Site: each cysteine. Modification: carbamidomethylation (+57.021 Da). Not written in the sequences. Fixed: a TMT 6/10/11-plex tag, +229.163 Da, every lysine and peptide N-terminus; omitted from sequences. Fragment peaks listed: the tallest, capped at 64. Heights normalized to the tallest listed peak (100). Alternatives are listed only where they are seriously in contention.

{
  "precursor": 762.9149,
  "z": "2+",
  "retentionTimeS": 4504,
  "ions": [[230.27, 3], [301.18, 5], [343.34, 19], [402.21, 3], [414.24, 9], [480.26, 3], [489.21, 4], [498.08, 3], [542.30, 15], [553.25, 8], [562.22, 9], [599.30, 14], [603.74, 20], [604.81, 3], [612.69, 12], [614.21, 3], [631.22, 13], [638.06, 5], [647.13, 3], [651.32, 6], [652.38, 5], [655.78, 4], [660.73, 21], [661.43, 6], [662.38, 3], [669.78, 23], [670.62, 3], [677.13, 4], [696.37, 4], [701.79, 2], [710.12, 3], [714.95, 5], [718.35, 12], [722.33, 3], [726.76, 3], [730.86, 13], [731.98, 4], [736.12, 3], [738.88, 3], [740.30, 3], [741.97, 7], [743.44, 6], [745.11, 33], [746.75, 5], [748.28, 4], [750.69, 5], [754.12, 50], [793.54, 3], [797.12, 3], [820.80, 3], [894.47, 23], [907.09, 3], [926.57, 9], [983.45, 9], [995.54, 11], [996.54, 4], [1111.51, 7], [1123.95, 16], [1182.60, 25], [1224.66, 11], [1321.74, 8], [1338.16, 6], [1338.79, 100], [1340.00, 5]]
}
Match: IAQGPPTTQTNPA
Conf.: high
Modified residues: only the fixed ones | Explained intensity: 53% | Bonds covered: 11 of 12 | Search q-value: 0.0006 | Order not fixed by the main ion series: P12-A13
Fragment annotation: 301.18 -> y3 +NPA, 402.21 -> y4 +T, 631.22 -> y6 +TQ, 926.57 -> y9 +PPT, 983.45 -> y10 +G, 1111.51 -> y11 +Q, 1182.60 -> y12 +A, 343.34 -> b1 +I, 414.24 -> b2 +A, 542.30 -> b3 +Q, 599.30 -> b4 +G, 696.37 -> b5 +P, 793.54 -> b6 +P, 894.47 -> b7 +T, 995.54 -> b8 +T, 1224.66 -> b10 +QT, 1338.79 -> b11 +N, 614.21 -> y6-NH3, 1321.74 -> b11-NH3, 754.12 -> parent-H2O++, 996.54 -> b8 13C

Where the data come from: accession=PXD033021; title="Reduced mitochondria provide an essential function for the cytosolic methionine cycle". The sample is from Paratrimastix pyriformis. Experimental condition: material: cells; tmt channels: differential centrifugation subcellular fractions (LOPIT). The peptides result from digestion with trypsin. The fragmentation method was CID, and the measurements were made on Orbitrap Fusion. MS2 resolution: low (0.5 m/z tolerance).